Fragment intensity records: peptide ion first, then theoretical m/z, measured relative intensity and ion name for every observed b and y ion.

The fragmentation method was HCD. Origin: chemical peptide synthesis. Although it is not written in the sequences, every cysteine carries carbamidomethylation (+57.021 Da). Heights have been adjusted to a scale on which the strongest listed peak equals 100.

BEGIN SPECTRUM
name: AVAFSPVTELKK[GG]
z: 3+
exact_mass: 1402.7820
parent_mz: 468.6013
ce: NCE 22
Peak m/z|rel. int.|Ion
171.113|64|b2
242.150|21|b3
261.156|7|y1
366.716|6|y5++
389.251|6|y2
416.250|2|y6++
464.777|100|y7++
476.250|6|b5
502.335|12|y3
508.293|87|y8++
573.303|7|b6
581.827|20|y9++
617.346|65|y10++
631.377|12|y4
666.880|1|y11++
672.372|3|b7
732.425|42|y5
831.493|8|y6
928.546|38|y7
1015.578|16|y8
END SPECTRUM

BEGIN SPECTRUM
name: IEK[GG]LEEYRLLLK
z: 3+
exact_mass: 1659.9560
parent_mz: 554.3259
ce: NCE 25
Peak m/z|rel. int.|Ion
147.113|11|y1
243.134|30|b2
260.197|4|y2
403.268|18|y6++
467.790|6|y7++
485.272|10|b3
532.311|11|y8++
588.853|29|y9++
644.848|3|b9++
701.390|16|b10++
709.922|100|y10++
757.932|13|b11++
774.443|91|y11++
856.441|8|b6
END SPECTRUM

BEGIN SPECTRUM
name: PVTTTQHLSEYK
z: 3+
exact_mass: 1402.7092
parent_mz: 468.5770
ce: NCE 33
Peak m/z|rel. int.|Ion
147.113|50|y1
197.128|52|b2
298.176|14|b3
310.176|100|y2
320.171|2|y5++
383.198|20|b7++
388.701|18|y6++
399.224|4|b4
439.219|8|y3
439.740|4|b8++
452.730|4|y7++
483.256|7|b9++
503.254|23|y8++
526.251|53|y4
547.777|4|b10++
553.777|33|y9++
604.301|69|y10++
628.330|8|b6
639.335|44|y5
653.836|16|y11++
765.389|4|b7
776.394|50|y6
904.452|14|y7
1005.500|28|y8
1106.548|13|y9
1207.595|2|y10
END SPECTRUM

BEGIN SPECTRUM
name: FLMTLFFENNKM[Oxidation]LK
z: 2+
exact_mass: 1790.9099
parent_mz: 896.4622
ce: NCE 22
Peak m/z|rel. int.|Ion
147.113|14|y1
260.197|10|y2
261.160|43|b2
392.200|10|b3
407.232|19|y3
493.248|29|b4
535.327|10|y4
606.332|29|b5
649.370|5|y5
650.342|10|y10++
700.866|33|y11++
753.400|10|b6
763.413|33|y6
766.386|81|y12++
822.928|10|y13++
823.409|10|b13++
892.456|48|y7
1039.524|71|y8
1186.593|100|y9
1257.597|5|b10
1299.677|10|y10
1385.692|5|b11
1400.724|10|y11
1532.728|5|b12
END SPECTRUM

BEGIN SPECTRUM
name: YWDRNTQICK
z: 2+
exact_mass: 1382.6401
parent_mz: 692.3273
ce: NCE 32
Peak m/z|rel. int.|Ion
147.113|26|y1
307.143|100|y2
350.150|8|b2
418.688|5|b6++
420.228|17|y3
460.243|10|y7++
482.717|14|b7++
539.259|5|b8++
548.286|2|y4
610.796|12|y9++
619.275|3|b9++
621.278|4|b4
649.334|4|y5
735.321|4|b5
763.377|4|y6
836.369|11|b6
919.478|4|y7
964.427|58|b7
1034.505|14|y8
1077.511|58|b8
1220.584|5|y9
1237.542|14|b9
END SPECTRUM

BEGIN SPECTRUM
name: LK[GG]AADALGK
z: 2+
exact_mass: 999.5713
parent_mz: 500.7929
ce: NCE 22
Peak m/z|rel. int.|Ion
147.113|5|y1
204.134|15|y2
356.229|31|b2
388.255|18|y4
427.266|8|b3
444.251|29|y8++
503.282|4|y5
574.320|16|y6
613.330|12|b5
645.357|100|y7
684.367|4|b6
797.452|15|b7
854.473|7|b8
887.495|7|y8
END SPECTRUM

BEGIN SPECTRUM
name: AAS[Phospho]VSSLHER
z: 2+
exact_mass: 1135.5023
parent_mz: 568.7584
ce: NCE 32
Peak m/z|rel. int.|Ion
143.081|6|b2
175.119|13|y1
304.162|9|y2
310.080|6|b3
321.172|1|y5++
364.688|7|y6++
414.222|6|y7++
441.220|18|y3
497.721|2|y8++
554.305|9|y4
641.337|24|y5
728.369|100|y6
827.437|26|y7
994.435|3|y8
END SPECTRUM

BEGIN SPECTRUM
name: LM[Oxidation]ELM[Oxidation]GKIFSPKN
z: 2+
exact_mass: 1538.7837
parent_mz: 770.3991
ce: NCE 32
Peak m/z|rel. int.|Ion
133.061|6|y1
261.127|56|b2
261.156|27|y2
358.208|100|y3
390.169|77|b3
445.241|42|y4
503.253|19|b4
575.818|4|y10++
592.309|23|y5
640.339|11|y11++
650.289|8|b5
704.372|4|b12++
705.393|16|y6
713.857|17|y12++
833.488|5|y7
835.405|9|b7
890.509|35|y8
948.489|9|b8
1037.545|31|y9
1095.558|6|b9
1150.629|15|y10
1182.590|13|b10
1279.672|22|y11
END SPECTRUM

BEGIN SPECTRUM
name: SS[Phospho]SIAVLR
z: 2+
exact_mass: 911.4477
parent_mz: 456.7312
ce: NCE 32
Peak m/z|rel. int.|Ion
175.119|11|y1
255.038|3|b2
286.200|2|y5++
288.203|11|y2
387.271|25|y3
458.309|100|y4
571.393|25|y5
658.425|11|y6
END SPECTRUM

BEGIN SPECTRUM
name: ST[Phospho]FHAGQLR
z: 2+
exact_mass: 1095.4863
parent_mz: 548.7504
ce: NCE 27
Peak m/z|rel. int.|Ion
175.119|8|y1
288.203|5|y2
341.193|70|y6++
414.727|52|y7++
416.262|4|y3
473.283|56|y4
544.320|100|y5
553.181|3|b4
681.379|81|y6
828.448|11|y7
END SPECTRUM